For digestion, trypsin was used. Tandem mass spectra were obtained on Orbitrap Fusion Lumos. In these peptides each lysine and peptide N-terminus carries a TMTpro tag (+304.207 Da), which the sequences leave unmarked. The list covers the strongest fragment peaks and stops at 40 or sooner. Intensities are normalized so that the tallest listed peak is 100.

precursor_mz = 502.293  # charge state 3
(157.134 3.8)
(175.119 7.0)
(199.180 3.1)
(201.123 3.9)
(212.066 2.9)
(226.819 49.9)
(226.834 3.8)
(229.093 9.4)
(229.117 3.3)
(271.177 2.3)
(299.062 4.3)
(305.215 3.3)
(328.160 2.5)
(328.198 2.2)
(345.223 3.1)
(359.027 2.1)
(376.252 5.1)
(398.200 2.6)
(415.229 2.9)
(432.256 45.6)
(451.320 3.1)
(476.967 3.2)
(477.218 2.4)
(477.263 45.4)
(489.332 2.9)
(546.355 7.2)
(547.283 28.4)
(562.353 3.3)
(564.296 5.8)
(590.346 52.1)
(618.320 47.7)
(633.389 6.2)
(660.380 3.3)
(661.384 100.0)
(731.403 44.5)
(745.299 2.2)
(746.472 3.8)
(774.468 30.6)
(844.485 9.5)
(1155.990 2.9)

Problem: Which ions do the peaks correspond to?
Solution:
mz,ion
175.119,y1
201.123,internal DI-CO
229.117,internal DI
271.177,y2-NH3
305.215,cleaved tag
328.198,y3-NH3
345.223,y3
415.229,y4-NH3
432.256,y4
477.263,b2
547.283,y5
562.353,a3
590.346,b3
618.320,y6
633.389,a4
661.384,b4
731.403,y7
746.472,a5
774.468,b5
844.485,y8

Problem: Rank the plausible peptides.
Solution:
* GDIAILADSGIR	high

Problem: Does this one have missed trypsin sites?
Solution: It has none.

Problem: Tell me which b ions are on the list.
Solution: b2, b3, b4 and b5.

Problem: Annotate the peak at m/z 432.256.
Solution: It is y4 at m/z 432.256: the last 4 residues (SGIR), charge 1+.